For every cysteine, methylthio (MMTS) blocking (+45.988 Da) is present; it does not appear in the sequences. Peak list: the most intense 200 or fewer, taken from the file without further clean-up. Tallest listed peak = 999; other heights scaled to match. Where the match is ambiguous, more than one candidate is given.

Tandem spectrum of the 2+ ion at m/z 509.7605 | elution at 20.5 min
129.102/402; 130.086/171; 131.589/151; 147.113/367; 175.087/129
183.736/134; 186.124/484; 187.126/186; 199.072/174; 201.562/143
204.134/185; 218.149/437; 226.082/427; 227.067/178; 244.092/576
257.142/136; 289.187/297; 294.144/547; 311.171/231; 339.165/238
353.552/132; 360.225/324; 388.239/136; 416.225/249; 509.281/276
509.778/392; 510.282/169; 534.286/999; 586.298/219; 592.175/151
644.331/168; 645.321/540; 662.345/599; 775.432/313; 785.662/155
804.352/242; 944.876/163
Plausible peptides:
1. ENLQSSAAAK, 99%
Chemical formula: C41H71N13O17
Monoisotopic mass: 1017.5091 Da
Precursor error: -2.6 ppm
Share of listed intensity explained: 56%
Bond coverage: 7 of 9
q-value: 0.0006
Order not fixed by the main ion series: E1-N2
Explained peaks: [(534.286, "y6"), (662.345, "y7"), (244.092, "b2"), (645.321, "y7-17"), (218.149, "y2"), (226.082, "b2-18"), (129.102, "y1-18"), (147.113, "y1"), (360.225, "y4"), (775.432, "y8"), (289.187, "y3"), (339.165, "b3-18"), (227.067, "b2-17"), (130.086, "y1-17"), (644.331, "y7-18")]

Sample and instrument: Sample source (organism): Marchantia polymorpha. Enzymatic digestion was performed using trypsin. The peptide ions were fragmented by HCD; the mass spectrometer was Orbitrap Exploris 480.